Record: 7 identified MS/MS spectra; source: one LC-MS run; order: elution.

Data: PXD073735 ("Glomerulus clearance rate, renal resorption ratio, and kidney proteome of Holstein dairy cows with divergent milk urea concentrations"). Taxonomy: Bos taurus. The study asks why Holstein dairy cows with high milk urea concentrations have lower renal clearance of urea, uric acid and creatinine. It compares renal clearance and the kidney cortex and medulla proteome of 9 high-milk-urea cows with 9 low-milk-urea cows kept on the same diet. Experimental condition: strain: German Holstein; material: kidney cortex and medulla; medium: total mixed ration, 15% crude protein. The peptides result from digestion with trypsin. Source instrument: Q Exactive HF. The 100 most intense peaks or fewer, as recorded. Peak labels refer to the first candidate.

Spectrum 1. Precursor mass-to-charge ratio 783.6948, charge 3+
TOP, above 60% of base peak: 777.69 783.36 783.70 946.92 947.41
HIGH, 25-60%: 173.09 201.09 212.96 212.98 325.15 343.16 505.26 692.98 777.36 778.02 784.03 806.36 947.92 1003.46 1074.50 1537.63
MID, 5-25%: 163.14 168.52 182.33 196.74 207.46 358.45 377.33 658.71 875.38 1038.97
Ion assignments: 173.09 [a2], 201.09 [b2], 325.15 [b4-H2O], 343.16 [b4], 505.26 [y4], 777.36 [precursor-H2O+++], 777.69 [precursor-NH3+++], 783.36 [precursor+++], 783.70 [precursor+++ M+1], 784.03 [precursor+++ M+2], 806.36 [y14++], 946.92 [y17++], 1003.46 [y18++], 1038.97 [y19++], 1074.50 [y20++]
Putative peptide: EAAALGSHGSC(+71.04)STEVEKDTQEK at M+1 90%
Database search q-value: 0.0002
Protein: V-type proton ATPase subunit G 1 (ATP6V1G1, P79251)

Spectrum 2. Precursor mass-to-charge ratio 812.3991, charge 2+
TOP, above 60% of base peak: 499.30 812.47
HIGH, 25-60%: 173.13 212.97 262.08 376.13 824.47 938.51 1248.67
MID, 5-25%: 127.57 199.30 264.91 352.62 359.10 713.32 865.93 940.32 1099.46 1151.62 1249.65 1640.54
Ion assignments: 262.08 [b2], 359.10 [b3-NH3], 376.13 [b3], 499.30 [y4], 824.47 [y7], 938.51 [y8], 1151.62 [y10], 1248.67 [y11]
Putative peptide: M(+15.99)NNPNVNPIDPNLR 90%
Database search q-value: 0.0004
Protein: Aminopeptidase N (ANPEP, P79098)

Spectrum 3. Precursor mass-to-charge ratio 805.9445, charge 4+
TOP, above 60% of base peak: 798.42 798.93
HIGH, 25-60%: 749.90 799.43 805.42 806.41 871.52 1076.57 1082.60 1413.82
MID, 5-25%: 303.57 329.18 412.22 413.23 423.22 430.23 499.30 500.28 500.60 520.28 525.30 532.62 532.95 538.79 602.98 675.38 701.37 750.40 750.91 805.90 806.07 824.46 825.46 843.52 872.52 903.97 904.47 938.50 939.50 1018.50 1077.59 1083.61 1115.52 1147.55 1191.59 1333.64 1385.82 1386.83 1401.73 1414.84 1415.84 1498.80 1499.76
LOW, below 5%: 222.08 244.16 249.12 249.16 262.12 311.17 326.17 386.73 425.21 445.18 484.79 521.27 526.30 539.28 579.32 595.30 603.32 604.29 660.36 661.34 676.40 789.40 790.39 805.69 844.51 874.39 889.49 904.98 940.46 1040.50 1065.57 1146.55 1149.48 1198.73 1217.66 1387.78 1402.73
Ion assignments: 311.17 [b3-H2O], 326.17 [int(PID)], 329.18 [b3], 412.22 [b4-H2O], 423.22 [int(PPID)], 430.23 [b4], 520.28 [int(PPPID)], 525.30 [b5-H2O], 526.30 [b5-H2O M+1], 532.62 [y14+++], 532.95 [y14+++ M+1], 538.79 [y9++], 579.32 [y4], 602.98 [y16+++], 701.37 [y12++], 749.90 [y13++], 750.40 [y13++ M+1], 750.91 [y13++ M+2], 798.42 [y14++], 798.93 [y14++ M+1], 799.43 [y14++ M+2], 805.69 [precursor++++], 903.97 [y16++], 1076.57 [y9], 1077.59 [y9 M+1], 1191.59 [y10], 1401.73 [y12], 1402.73 [y12 M+1], 1413.82 [b14], 1498.80 [y13]
Putative peptide: SQLTIPGPRPAVPVPNPPPIDPASLEEFKR at M+1 90%
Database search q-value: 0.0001
Protein: Plasmalemma vesicle associated protein (PLVAP, Q3ZC85)

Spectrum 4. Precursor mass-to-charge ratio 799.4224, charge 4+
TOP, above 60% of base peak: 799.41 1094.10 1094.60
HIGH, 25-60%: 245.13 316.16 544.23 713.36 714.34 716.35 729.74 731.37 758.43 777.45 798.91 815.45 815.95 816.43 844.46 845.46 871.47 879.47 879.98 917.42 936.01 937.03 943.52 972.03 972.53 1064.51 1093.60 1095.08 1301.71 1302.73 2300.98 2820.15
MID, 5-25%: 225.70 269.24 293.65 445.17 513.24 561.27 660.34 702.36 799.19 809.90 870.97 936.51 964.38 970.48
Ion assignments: 316.16 [int(PFA)], 445.17 [b4-NH3], 544.23 [b5-NH3], 561.27 [b5], 660.34 [b6], 713.36 [b7-H2O], 714.34 [b7-NH3], 731.37 [b7], 758.43 [y15++], 815.45 [y16++], 815.95 [y16++ M+1], 844.46 [y8], 879.47 [y17++], 879.98 [y17++ M+1], 943.52 [y9], 1093.60 [y21++], 1094.10 [y21++ M+1], 1094.60 [y21++ M+2], 1301.71 [y13]
Putative peptide: QGEFVVAMGSPFALQNTITSGIVSSAQRPAK at M+3 90%
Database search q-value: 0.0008
Protein: Serine protease HTRA2, mitochondrial (HTRA2, A0JNK3)

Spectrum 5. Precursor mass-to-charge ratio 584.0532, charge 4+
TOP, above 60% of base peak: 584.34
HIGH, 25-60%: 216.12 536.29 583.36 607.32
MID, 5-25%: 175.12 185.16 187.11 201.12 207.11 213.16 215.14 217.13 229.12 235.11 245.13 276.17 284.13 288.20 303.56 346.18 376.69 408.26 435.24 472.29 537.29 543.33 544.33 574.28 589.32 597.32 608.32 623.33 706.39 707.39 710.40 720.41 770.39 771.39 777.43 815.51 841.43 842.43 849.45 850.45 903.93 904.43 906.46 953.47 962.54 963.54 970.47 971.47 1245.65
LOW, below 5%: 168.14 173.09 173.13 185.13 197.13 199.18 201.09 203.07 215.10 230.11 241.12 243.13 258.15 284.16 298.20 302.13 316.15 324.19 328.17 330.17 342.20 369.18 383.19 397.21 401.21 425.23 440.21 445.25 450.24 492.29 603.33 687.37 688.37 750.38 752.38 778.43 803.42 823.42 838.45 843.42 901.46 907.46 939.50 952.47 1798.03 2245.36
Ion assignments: 175.12 [y1], 276.17 [b2], 284.13 [int(VDS-H2O)], 288.20 [y2], 302.13 [int(VDS)], 316.15 [int(SVE)], 324.19 [int(VEI-H2O)], 328.17 [int(PFT-H2O)], 330.17 [int(TVE)], 342.20 [int(VEI)], 346.18 [int(PFT)], 376.69 [y6-H2O++], 425.23 [b7++], 435.24 [y3], 445.25 [int(PFTV)], 472.29 [y4-CH4SO], 536.29 [y4], 537.29 [y4 M+1], 543.33 [y5-CH4SO], 544.33 [y5-CH4SO M+1], 574.28 [int(PFTVE)], 589.32 [y5-H2O], 603.33 [b5-H2O], 607.32 [y5], 608.32 [y5 M+1], 623.33 [b11-H2O++], 687.37 [int(PFTVEI)], 688.37 [int(PFTVEI) M+1], 706.39 [y6-CH4SO], 707.39 [y6-CH4SO M+1], 720.41 [b6], 752.38 [y6-H2O], 770.39 [y6], 771.39 [y6 M+1], 777.43 [y7-CH4SO], 778.43 [y7-CH4SO M+1], 823.42 [y7-H2O], 841.43 [y7], 842.43 [y7 M+1], 849.45 [b7], 850.45 [b7 M+1], 906.46 [y8-CH4SO], 907.46 [y8-CH4SO M+1], 962.54 [b8], 963.54 [b8 M+1], 970.47 [y8], 971.47 [y8 M+1], 1245.65 [b11-H2O]
Putative peptide: FKPFTVEIVDSVEAYATM(+15.99)LR at M+1 99%
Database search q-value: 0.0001
Protein: Phosphoglucomutase-1 (PGM1, Q08DP0)

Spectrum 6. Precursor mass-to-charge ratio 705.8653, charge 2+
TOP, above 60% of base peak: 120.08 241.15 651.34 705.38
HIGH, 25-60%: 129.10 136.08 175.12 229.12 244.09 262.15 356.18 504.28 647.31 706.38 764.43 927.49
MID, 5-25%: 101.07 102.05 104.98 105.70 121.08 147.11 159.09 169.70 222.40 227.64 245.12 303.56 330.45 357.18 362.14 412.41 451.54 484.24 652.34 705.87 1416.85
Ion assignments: 101.07 [Imm-Q], 102.05 [Imm-E], 120.08 [Imm-F], 121.08 [Imm-F M+1], 136.08 [Imm-Y], 175.12 [y1], 229.12 [int(LD)], 241.15 [b2], 244.09 [int(DQ)], 245.12 [y2-NH3], 262.15 [y2], 356.18 [b3], 357.18 [int(LDQ)], 484.24 [b4], 504.28 [y4], 647.31 [b5], 651.34 [y5], 652.34 [y5 M+1], 705.87 [precursor++], 764.43 [y6], 927.49 [y7]
Putative peptide: (+27.99)-VLDQYIFELSR 90%
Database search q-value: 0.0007

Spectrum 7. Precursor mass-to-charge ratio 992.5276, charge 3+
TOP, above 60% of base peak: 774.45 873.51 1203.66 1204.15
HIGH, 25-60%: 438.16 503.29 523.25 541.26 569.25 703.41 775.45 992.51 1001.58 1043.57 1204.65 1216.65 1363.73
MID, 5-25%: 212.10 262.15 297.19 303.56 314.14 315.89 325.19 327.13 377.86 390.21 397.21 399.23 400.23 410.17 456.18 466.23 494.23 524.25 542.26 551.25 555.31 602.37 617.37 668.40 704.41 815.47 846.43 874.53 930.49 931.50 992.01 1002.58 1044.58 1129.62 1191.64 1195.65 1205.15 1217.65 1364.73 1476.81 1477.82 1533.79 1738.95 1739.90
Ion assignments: 212.10 [int(GPG)], 262.15 [y2], 314.14 [int(PTD)], 325.19 [int(GPGI)], 327.13 [int(DGPG)], 390.21 [y3], 438.16 [b5-H2O], 456.18 [b5], 503.29 [y4], 523.25 [int(FDIF)], 541.26 [a6], 542.26 [a6 M+1], 551.25 [b6-H2O], 555.31 [int(PTDIK)], 569.25 [b6], 602.37 [y5], 668.40 [int(PTDIKL)], 703.41 [y6], 704.41 [y6 M+1], 774.45 [y7], 775.45 [y7 M+1], 873.51 [y8], 1001.58 [y9], 1002.58 [y9 M+1], 1129.62 [y10], 1203.66 [y21++], 1204.15 [y21++ M+1], 1204.65 [y21++ M+2], 1205.15 [y21++ M+3], 1216.65 [y11], 1217.65 [y11 M+1], 1363.73 [y12], 1364.73 [y12 M+1], 1476.81 [y13], 1477.82 [y13 M+1]
Putative peptide: EDGPGIPTDIKLFDIFSQQVATVIQSR at M+1 99%
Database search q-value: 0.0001
Protein: Vacuolar protein sorting-associated protein 35 (VPS35, Q2HJG5)